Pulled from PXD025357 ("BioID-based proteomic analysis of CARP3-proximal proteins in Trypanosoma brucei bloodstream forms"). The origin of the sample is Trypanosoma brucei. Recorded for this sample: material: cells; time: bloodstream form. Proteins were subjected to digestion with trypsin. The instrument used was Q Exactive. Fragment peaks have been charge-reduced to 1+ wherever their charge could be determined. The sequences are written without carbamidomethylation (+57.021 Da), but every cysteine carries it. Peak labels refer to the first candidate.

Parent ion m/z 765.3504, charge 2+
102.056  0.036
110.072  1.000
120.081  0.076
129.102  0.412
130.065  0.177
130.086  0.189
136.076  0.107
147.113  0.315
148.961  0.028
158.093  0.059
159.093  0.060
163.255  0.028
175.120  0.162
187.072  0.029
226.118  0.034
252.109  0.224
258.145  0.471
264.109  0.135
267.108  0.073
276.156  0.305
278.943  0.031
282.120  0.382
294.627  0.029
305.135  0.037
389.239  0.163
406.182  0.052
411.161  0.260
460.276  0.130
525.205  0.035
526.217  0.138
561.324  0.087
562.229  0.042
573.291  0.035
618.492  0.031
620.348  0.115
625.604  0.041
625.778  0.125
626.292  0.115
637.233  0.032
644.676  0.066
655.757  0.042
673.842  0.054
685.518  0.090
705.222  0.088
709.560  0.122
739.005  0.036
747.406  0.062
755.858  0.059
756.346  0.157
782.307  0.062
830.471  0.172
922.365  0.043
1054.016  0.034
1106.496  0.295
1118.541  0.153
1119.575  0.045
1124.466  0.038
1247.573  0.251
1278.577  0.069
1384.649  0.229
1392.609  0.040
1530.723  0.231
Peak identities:
110.072 → immonium H
120.081 → immonium F
158.093 → y(1)-NH3
175.120 → y(1)
252.109 → b(2)
305.135 → b(3)-H2O
406.182 → b(4)-H2O
620.348 → y(5)
756.346 → precursor-H2O++
1106.496 → y(9)
1278.577 → y(11)
1392.609 → y(12)
Call: HNATPNCDGIQFR
Probability: 0.90
PTMs: only the fixed ones | Elemental formula: C63H96N22O21S | Calculated monoisotopic mass: 1528.6841 Da | Mass error: +1.4 ppm | Share of listed intensity explained: 28% | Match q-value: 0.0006 | Source protein: 65 kDa invariant surface glycoprotein (10C8.435, Q587F5) | Position in protein: 175-187 | Protein's organism: Trypanosoma brucei | Measured neutral mass: 1528.686 Da | Residues the ladder does not order: A3-T4, P5-D8, G9-F12